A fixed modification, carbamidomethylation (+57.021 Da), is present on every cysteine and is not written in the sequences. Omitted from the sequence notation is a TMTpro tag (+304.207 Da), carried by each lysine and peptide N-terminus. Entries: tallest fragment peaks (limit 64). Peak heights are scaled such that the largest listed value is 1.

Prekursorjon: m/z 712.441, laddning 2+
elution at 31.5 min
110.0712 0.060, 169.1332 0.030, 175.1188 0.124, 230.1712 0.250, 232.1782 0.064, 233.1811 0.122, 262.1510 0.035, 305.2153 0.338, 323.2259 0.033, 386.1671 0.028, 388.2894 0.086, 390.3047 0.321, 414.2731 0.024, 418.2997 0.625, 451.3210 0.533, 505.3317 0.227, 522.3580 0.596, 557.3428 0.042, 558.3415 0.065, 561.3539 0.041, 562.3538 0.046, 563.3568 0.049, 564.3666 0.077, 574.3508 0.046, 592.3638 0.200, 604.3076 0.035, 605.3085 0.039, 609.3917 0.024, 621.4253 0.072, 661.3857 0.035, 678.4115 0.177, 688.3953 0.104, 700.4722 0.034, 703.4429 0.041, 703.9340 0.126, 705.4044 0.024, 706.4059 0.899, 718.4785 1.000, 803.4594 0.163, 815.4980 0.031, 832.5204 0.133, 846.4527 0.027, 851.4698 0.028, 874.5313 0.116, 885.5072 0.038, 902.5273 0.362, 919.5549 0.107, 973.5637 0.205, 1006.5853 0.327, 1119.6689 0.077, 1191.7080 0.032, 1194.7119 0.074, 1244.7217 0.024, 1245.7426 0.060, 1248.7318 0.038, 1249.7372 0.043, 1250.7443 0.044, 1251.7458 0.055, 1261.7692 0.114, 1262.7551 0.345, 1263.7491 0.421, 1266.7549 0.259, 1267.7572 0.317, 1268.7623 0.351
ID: ISSNPVAK [99%]
Chemical formula: C51[13C]14H112N12[15N]4O18 | Matched intensity: 66% | Backbone bonds with an ion: 7 of 7 | Protein match: E3 ubiquitin-protein ligase RNF213 (RNF213, Q63HN8) | Position in protein: 4709-4716 | Protein's organism: Homo sapiens | Measured neutral mass: 1422.867 Da | Order not fixed by the main ion series: none
Peaks accounted for: 305.2153 whole tag, 386.1671 SSNP internal, 390.3047 a1, 418.2997 b1, 451.3210 y1, 505.3317 b2, 522.3580 y2, 564.3666 a3, 574.3508 b3-H2O, 592.3638 b3, 621.4253 y3, 678.4115 a4, 688.3953 b4-H2O, 700.4722 y4-H2O, 703.4429 precursor-H2O 2+, 703.9340 precursor-NH3 2+, 706.4059 b4, 718.4785 y4, 803.4594 b5, 815.4980 y5-NH3, 832.5204 y5, 874.5313 a6, 885.5072 b6-NH3, 902.5273 b6, 919.5549 y6, 973.5637 b7, 1006.5853 y7

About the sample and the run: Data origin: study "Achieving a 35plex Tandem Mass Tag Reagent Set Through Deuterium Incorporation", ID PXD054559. The sample material stems from Homo sapiens. For digestion, trypsin was used. Tandem mass spectra were obtained by HCD.